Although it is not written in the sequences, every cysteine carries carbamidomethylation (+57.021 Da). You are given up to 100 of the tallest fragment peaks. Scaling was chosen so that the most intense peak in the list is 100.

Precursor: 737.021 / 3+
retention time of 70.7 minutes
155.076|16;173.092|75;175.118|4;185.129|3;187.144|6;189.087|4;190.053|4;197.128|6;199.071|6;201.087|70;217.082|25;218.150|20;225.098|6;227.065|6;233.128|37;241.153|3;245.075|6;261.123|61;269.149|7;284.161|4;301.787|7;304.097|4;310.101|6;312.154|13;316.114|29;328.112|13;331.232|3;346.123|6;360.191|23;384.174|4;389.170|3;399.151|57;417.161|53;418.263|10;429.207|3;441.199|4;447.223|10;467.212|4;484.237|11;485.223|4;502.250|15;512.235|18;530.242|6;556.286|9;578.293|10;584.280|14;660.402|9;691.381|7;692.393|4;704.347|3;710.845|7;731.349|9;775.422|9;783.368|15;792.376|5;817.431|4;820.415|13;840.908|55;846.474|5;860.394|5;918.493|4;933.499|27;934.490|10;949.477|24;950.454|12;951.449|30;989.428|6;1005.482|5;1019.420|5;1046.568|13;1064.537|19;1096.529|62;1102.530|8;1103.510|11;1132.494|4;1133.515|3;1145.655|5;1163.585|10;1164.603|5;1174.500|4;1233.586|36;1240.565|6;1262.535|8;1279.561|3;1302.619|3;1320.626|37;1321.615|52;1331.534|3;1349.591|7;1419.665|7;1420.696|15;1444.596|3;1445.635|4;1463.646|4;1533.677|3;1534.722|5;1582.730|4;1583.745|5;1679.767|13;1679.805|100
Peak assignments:
- 218.150: y_2
- 331.232: y_3
- 418.263: y_4
- 578.293: y_5
- 691.381: y_6
- 820.415: y_7
- 949.477: y_8
- 1096.529: y_9
- 1233.586: y_10
- 1320.626: y_11
- 1582.730: y_13
- 1679.805: y_14
- 201.087: b_2
- 316.114: b_3
- 417.161: b_4
- 530.242: b_5
- 1302.619: y_11-18
- 783.368: y_13-17^2
- 399.151: b_4-18
- 512.235: b_5-18
- 173.092: a_2
- 502.250: a_5
- 731.349: precursor-17^3
- 185.129: int. LA
- 189.087: int. N(+0.98)T-28
- 199.071: int. N(+0.98)T-18
- 217.082: int. N(+0.98)T
- 225.098: int. SH
- 227.065: int. EN(+0.98)-18
- 233.128: int. PY-28
- 245.075: int. EN(+0.98)
- 261.123: int. PY
- 328.112: int. EN(+0.98)T-18
- 346.123: int. EN(+0.98)T
- 360.191: int. PYV
- 447.223: int. PYVS
- 584.280: int. PYVSH
- 1583.745: y_13 M+1
Ranking:
  AEN(+0.98)TIPYVSHFEELCSLAK, 99%
Chemical formula: C98H149N23O33S | Theoretical neutral mass: 2208.0409 Da | From protein: Pyruvate kinase (SMACR_04927, A0A8S8ZME6) | Species: Sordaria macrospora | Measured neutral mass: 2208.041 Da

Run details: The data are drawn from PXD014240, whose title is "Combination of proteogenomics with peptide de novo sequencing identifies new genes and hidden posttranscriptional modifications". Sampled organism(s): Sordaria macrospora. Cleaved with trypsin.